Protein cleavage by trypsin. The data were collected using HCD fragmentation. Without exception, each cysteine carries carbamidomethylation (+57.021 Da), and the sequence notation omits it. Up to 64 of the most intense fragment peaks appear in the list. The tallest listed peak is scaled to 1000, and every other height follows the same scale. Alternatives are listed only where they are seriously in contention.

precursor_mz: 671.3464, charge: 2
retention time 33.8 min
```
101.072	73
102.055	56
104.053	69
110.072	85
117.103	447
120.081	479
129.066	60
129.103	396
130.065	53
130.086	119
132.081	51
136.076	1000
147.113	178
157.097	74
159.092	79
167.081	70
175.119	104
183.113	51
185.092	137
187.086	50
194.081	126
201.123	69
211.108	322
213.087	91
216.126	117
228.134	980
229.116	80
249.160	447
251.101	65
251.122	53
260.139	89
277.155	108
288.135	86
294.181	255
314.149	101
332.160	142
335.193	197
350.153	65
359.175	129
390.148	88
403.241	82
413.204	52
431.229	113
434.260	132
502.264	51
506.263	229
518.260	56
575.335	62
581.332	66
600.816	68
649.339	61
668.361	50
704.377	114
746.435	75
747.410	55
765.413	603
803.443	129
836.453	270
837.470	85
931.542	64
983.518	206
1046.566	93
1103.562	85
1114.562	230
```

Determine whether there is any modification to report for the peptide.
None.

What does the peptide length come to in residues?
Length: 12 residues.

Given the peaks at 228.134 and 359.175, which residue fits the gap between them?
Between the peaks lies a gap of 131.041, matching methionine (M), for which the residue mass is 131.040.

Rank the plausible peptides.
VQMFAPSFVSTK
Conf.: 99%
Other candidates: nothing close

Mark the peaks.
147.11 = y_1 | 335.19 = y_3 | 434.26 = y_4 | 581.33 = y_5 | 668.36 = y_6 | 765.41 = y_7 | 836.45 = y_8 | 983.52 = y_9 | 1114.56 = y_10 | 228.13 = b_2 | 359.18 = b_3 | 129.10 = y_1-H2O | 130.09 = y_1-NH3 | 747.41 = y_7-H2O | 211.11 = b_2-NH3 | 314.15 = internal PSF-H2O | 332.16 = internal PSF | 350.15 = internal MFA | 431.23 = internal PSFV | 518.26 = internal PSFVS | 101.07 = Imm-Q | 104.05 = Imm-M | 120.08 = Imm-F

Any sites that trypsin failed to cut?
No missed sites.

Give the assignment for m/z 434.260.
The peak at m/z 434.260 belongs to y_4, i.e. the last 4 residues (VSTK), charge 1+.